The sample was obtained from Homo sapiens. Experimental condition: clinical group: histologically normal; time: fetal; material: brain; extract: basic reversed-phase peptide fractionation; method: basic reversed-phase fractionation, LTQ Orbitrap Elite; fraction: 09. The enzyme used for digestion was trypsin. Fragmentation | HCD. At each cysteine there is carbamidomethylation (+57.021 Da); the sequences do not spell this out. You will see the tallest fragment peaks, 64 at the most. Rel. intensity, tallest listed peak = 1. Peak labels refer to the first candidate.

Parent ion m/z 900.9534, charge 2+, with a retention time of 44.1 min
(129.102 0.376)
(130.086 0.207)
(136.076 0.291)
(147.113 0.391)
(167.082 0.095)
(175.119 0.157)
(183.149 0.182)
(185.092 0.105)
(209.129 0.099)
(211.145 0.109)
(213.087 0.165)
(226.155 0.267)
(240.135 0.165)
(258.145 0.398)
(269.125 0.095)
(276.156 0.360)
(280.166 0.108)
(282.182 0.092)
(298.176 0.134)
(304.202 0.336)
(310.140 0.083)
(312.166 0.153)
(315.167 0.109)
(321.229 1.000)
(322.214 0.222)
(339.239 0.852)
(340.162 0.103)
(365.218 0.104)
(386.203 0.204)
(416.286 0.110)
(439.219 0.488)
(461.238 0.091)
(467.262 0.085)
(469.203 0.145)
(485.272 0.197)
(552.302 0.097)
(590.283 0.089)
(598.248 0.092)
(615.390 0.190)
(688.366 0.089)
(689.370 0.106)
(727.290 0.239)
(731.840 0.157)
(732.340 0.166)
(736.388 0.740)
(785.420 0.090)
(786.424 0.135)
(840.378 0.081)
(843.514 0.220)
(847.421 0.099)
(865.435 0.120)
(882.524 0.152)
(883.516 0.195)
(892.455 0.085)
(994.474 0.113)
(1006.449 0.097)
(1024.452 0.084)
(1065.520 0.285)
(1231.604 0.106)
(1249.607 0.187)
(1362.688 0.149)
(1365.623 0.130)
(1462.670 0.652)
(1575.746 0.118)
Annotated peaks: b3-H2O 321.229 | b3 339.239 | y6 736.388 | y13 1462.670 | y3 439.219 | y2-H2O 258.145 | y1 147.113 | y1-H2O 129.102 | y2 276.156 | Imm-Y 136.076 | b10 1065.520 | b2 226.155 | b3-NH3 322.214 | y1-NH3 130.086 | b12 1249.607 | int PL-CO 183.149 | y13^2+ 13C 732.340 | y13^2+ 731.840 | b13 1362.688 | int PGNAE 469.203 | int PSL 298.176 | y12 1365.623 | y7 865.435 | y14 1575.746 | y8 994.474 | int PL 211.145 | int PSL-H2O 280.166 | b12-H2O 1231.604 | int PS 185.092 | int PLPG 365.218 | int PGNA 340.162 | y7-H2O 847.421 | b2-NH3 209.129 | y4 552.302 | int PGN 269.125 | int PS-H2O 167.082 | int PGNAEE 598.248 | int PSLY 461.238 | int PSLYE 590.283
Best hit: KPLPGNAEEQ(deam)PSLYEK [0.99]
PTMs: deamidation on Q10
Chemical formula: C80H125N19O28
Calculated monoisotopic mass: 1799.8941 Da
Matched intensity: 72%
From protein: Novel acetylcholine receptor chaperone (TMEM35A, Q53FP2)
Protein positions: 143-158
Measured neutral mass: 1799.892 Da